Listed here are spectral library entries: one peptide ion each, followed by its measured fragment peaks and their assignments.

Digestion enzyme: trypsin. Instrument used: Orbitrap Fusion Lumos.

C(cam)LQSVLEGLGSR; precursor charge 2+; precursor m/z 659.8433
101.071 / 100 immonium Q
102.054 / 31 immonium E
110.071 / 44
120.080 / 61
129.102 / 44
130.086 / 31
131.118 / 21
133.043 / 118 a1
147.112 / 71
155.118 / 56
159.091 / 131
161.038 / 29
175.119 / 64 y1
183.112 / 68
198.086 / 34 internal QS-H2O
201.105 / 28
215.139 / 143 internal LE-CO
216.097 / 32 internal QS
228.115 / 21
229.100 / 75
242.149 / 37 internal LQ
243.133 / 103 internal LE
244.110 / 24
246.127 / 980 a2
272.175 / 73
274.121 / 325 b2
291.146 / 57
294.145 / 23
294.180 / 155
297.153 / 47 internal QSV-H2O
302.147 / 24 y3-NH3
315.166 / 23 internal QSV
319.172 / 109 y3
345.225 / 25
385.151 / 23 b3-NH3
402.178 / 198 b3
409.209 / 32
432.253 / 41 y4
454.175 / 35
471.201 / 85 b4-H2O
472.189 / 32 b4-NH3
489.202 / 21
489.278 / 344 y5
538.252 / 37
570.267 / 46 b5-H2O
618.320 / 297 y6
653.288 / 29
655.227 / 28
731.403 / 810 y7
774.840 / 31
830.469 / 335 y8
897.360 / 36
899.497 / 29 y9-H2O
917.503 / 1000 y9
952.425 / 45
998.566 / 28
1027.553 / 134 y10-H2O
1027.560 / 80
1028.542 / 279 y10-NH3
1045.562 / 796 y10
1081.451 / 78
1158.642 / 33 y11
1218.533 / 41
1300.670 / 64
Estimated confidence: confident, 99%

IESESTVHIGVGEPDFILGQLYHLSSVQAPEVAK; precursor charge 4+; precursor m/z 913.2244
102.055 / 98 immonium E
110.071 / 275 immonium H
120.081 / 219 immonium F
129.102 / 113 y1-H2O
147.113 / 113 y1
178.189 / 99
213.087 / 360 internal PD
215.139 / 1000 a2
217.081 / 88 internal ES
218.149 / 240 y2
223.155 / 98 internal HI-CO
227.102 / 250 internal EP
243.133 / 630 b2
251.150 / 124 internal HI
299.171 / 115 y6-NH3^2
317.217 / 151 y3
326.172 / 187 internal PEV
360.155 / 429 internal PDF
397.209 / 157 internal APEV
445.248 / 172
473.237 / 221 internal PDFI
543.313 / 858 y5
593.305 / 105
614.350 / 359 y6
641.287 / 369
712.380 / 123
725.386 / 99 y7-NH3
742.407 / 90 y7
746.373 / 96
754.370 / 285
771.409 / 156 y14^2
880.448 / 149
883.429 / 298 b8
910.465 / 113
911.481 / 93 y9-NH3
921.514 / 154
928.506 / 220 y9
967.493 / 160
996.500 / 80 b9
1015.536 / 609 y10
1050.568 / 85 y19^2
1051.084 / 107
1053.523 / 98 b10
1096.524 / 274
1123.568 / 80
1128.626 / 490 y11
1156.625 / 227 y21^2
1157.102 / 198
1184.612 / 156
1209.613 / 126 b12
1226.620 / 107
1265.686 / 627 y12
1297.676 / 114
1328.202 / 126
1338.644 / 178 b13
1339.669 / 141
1398.199 / 82
1428.738 / 326 y13
1433.728 / 96
1726.899 / 671 y16
1839.992 / 391 y17
1953.075 / 223 y18
2904.495 / 153 y27
3408.733 / 162
Estimated confidence: confident, 99%

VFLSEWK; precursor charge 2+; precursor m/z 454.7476
102.055 / 25 immonium E
110.071 / 23
120.081 / 1000 immonium F
127.087 / 22
129.102 / 82 y1-H2O
130.031 / 12
130.086 / 47 y1-NH3
147.113 / 130 y1
155.118 / 98
159.091 / 263 immonium W
170.060 / 23
173.128 / 16 internal LS-CO
175.119 / 38
183.112 / 62 internal LS-H2O
185.092 / 14
189.087 / 13 internal SE-CO
199.071 / 18 internal SE-H2O
201.123 / 51 internal LS
215.114 / 17
217.081 / 49 internal SE
219.116 / 196
219.149 / 987 a2
232.139 / 43
233.164 / 108 internal FL-CO
240.132 / 16
247.111 / 62
247.144 / 278 b2
261.160 / 62 internal FL
288.170 / 60
298.154 / 55
312.155 / 178 internal LSE-H2O
314.149 / 44
315.182 / 45 y2-H2O
316.166 / 100 y2-NH3
318.181 / 32
330.166 / 132 internal LSE
333.191 / 792 y2
345.224 / 74
348.192 / 26 internal FLS
375.166 / 11
403.160 / 52 internal SEW
422.755 / 24
444.225 / 153 y3-H2O
446.252 / 11
451.226 / 14
458.308 / 48
459.225 / 46
462.233 / 113 y3
477.232 / 36 internal FLSE
488.250 / 59
498.236 / 16
516.243 / 61 internal LSEW
531.254 / 33 y4-H2O
549.267 / 496 y4
605.374 / 48
607.319 / 29
626.320 / 13
635.311 / 41
644.339 / 83 y5-H2O
662.347 / 955 y5
761.473 / 44
771.449 / 239
791.399 / 22
809.418 / 544 y6
Estimated confidence: confident, 99%

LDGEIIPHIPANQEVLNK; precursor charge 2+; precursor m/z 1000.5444
129.102 / 144 y1-H2O
147.113 / 68 y1
166.061 / 46
187.071 / 84 internal GE
207.124 / 54 internal PH-CO
226.118 / 79
229.118 / 103 b2
235.119 / 551 internal PH
244.129 / 54 y2-NH3
251.148 / 51 internal HI
261.155 / 229 y2
283.139 / 48 internal PAN
286.140 / 110 b3
300.155 / 171 internal GEI
302.098 / 278 internal DGE
342.201 / 41 internal EVL
348.202 / 239 internal IPH
369.176 / 68
374.239 / 150 y3
387.186 / 155 a4
397.170 / 134 b4-H2O
411.197 / 80 internal PANQ
413.240 / 42 internal GEII
415.181 / 769 b4
461.284 / 57 internal IIPH
473.307 / 100 y4
483.244 / 132
500.271 / 172 a5
510.254 / 76 b5-H2O
512.240 / 54
523.213 / 47
528.266 / 325 b5
540.242 / 221 internal PANQE
596.328 / 42
602.349 / 57 y5
611.314 / 47
613.355 / 52 a6
622.283 / 57
639.309 / 218 internal PANQEV
641.348 / 78 b6
724.395 / 47
730.401 / 50 y6
735.368 / 51
752.394 / 156
758.395 / 67
762.381 / 71
844.446 / 58 y7
847.464 / 54 a8
866.432 / 41
867.423 / 67
875.459 / 231 b8
887.435 / 167
960.551 / 89 a9
986.504 / 166
988.542 / 215 b9
995.518 / 165 y9-NH3
1012.540 / 1000 y9
1099.583 / 66
1125.625 / 162 y10
1263.682 / 44
1342.713 / 110 y12-NH3
1359.735 / 694 y12
1527.776 / 73 b14
2001.072 / 60
Estimated confidence: confident, 99%

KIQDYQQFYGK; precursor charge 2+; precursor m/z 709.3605
101.070 / 82 immonium Q
120.081 / 230 immonium F
129.102 / 1000 y1-H2O
130.085 / 64 y1-NH3
136.075 / 271 immonium Y
147.113 / 173 y1
157.060 / 85
175.071 / 123
175.119 / 243
186.123 / 79 y2-H2O
195.112 / 73
197.164 / 164
203.066 / 216
204.134 / 499 y2
242.185 / 67 b2
255.144 / 68
272.172 / 435
300.081 / 78
318.092 / 160
343.232 / 85
344.171 / 108
352.232 / 62 b3-H2O
367.196 / 359 y3
370.240 / 146 b3
387.164 / 61
407.155 / 90 internal QDY
485.277 / 105 b4
491.239 / 316
514.268 / 231 y4
535.217 / 87 internal QDYQ
599.320 / 204
625.298 / 85 y5-NH3
642.322 / 88 y5
646.246 / 94
648.321 / 74
663.272 / 88
677.318 / 180
691.325 / 125
728.365 / 574
753.355 / 66 y6-NH3
770.369 / 70 y6
776.383 / 107 b6
791.359 / 265
841.451 / 143
898.475 / 483
904.458 / 141 b7
905.446 / 86
919.418 / 327
933.444 / 198 y7
990.458 / 195
1013.505 / 150
1014.493 / 63
1048.475 / 308 y8
1051.520 / 146 b8
1100.525 / 136
1104.499 / 76
1158.520 / 113 y9-H2O
1159.509 / 140 y9-NH3
1160.497 / 77
1176.537 / 358 y9
1215.556 / 79
1289.634 / 108 y10
1290.610 / 64
1400.686 / 90
Estimated confidence: confident, 99%

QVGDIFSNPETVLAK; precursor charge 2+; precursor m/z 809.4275
101.071 / 66 a1
120.081 / 92 immonium F
129.102 / 104 y1-H2O
130.086 / 62 y1-NH3
147.113 / 182 y1
155.118 / 85
182.129 / 202
183.113 / 613
200.139 / 1000 a2
201.123 / 72 y2-NH3
210.123 / 131 b2-H2O
211.107 / 259 b2-NH3
218.150 / 260 y2
227.102 / 108 internal PE
228.134 / 258 b2
240.134 / 110
268.129 / 98 b3-NH3
272.123 / 93 internal VGD
285.155 / 63 b3
286.139 / 77 internal GDI
310.140 / 208 internal PET-H2O
328.150 / 155 internal PET
331.233 / 340 y3
337.150 / 242
355.159 / 148
357.214 / 67
382.172 / 397 b4-H2O
383.155 / 898 b4-NH3
400.182 / 167 b4
409.208 / 99
424.180 / 76
427.217 / 129 internal PETV
430.302 / 170 y4
450.234 / 95
468.245 / 396
485.272 / 69
495.256 / 113 b5-H2O
496.239 / 269 b5-NH3
511.211 / 70
523.247 / 78
531.349 / 226 y5
540.303 / 109 internal PETVL
592.271 / 60
610.280 / 137
611.335 / 88 internal PETVLA
628.286 / 66
643.309 / 87 b6-NH3
757.451 / 884 y7
775.361 / 63
843.397 / 244 b8-H2O
871.487 / 272 y8
958.519 / 664 y9
1042.480 / 60
1069.499 / 73 b10-H2O
1087.576 / 63 y10-H2O
1105.588 / 809 y10
1152.528 / 191
1170.534 / 134
1170.547 / 66 b11-H2O
1218.668 / 196 y11
1269.610 / 107 b12-H2O
1333.691 / 75 y12
1390.720 / 423 y13
1599.835 / 362
Estimated confidence: confident, 99%